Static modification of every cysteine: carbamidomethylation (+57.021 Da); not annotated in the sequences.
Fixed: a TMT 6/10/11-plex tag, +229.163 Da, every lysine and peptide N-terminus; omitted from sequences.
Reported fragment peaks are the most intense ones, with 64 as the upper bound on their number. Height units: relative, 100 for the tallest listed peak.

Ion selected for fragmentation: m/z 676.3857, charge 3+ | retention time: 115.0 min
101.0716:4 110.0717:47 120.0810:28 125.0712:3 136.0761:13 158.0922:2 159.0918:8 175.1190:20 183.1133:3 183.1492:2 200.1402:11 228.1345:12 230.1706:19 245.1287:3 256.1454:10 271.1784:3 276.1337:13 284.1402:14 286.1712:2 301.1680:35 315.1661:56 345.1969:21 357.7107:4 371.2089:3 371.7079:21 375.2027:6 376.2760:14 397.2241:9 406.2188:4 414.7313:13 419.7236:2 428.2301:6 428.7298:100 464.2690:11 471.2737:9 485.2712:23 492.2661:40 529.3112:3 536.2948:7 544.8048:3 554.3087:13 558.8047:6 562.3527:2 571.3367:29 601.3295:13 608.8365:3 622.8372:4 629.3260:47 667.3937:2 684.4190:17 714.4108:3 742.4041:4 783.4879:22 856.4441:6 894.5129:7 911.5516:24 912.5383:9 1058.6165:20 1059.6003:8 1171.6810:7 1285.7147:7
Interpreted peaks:
ion	m/z
y1 +R	175.1190
y4 +PWL	571.3367
y4^2+	286.1712
y5 +L	684.4190
y6 +V	783.4879
y7 +Q	911.5516
y8 +F	1058.6165
b1 +D	345.1969
b2 +F	492.2661
b3 +H	629.3260
b3^2+	315.1661
b4 +I	742.4041
b4^2+	371.7079
b5 +N	856.4441
b5^2+	428.7298
b6^2+ +L	485.2712
b7^2+ +F	558.8047
b8^2+ +Q	622.8372
y1-NH3	158.0922
y2-NH3	271.1784
y4-NH3	554.3087
y5-NH3	667.3937
y7-NH3	894.5129
b5-H2O^2+	419.7236
a2	464.2690
a3	601.3295
a4	714.4108
int IN-CO	200.1402
int IN	228.1345
int PW-CO	256.1454
int FQ	276.1337
int PW	284.1402
int NLF	375.2027
int LPW	397.2241
Q immonium	101.0716
H immonium	110.0717
F immonium	120.0810
W immonium	159.0918
tag ion	230.1706
Ranking:
1) DFHINLFQVLPWLR: 0.99
PTMs: only the fixed ones; Elemental formula: C96[13C]4H148N23[15N]O21; Theoretical neutral mass: 2026.1355 Da; Matched intensity: 81%; Bond coverage: 11 of 13

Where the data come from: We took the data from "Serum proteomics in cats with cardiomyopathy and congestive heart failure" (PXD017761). The biological source of the sample is Felis catus. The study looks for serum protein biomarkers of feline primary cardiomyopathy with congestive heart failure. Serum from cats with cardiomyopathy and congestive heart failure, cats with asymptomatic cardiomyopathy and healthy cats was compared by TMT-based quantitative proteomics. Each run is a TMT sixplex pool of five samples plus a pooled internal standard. The sample: material: serum. The digestion used trypsin. MS used: Q Exactive.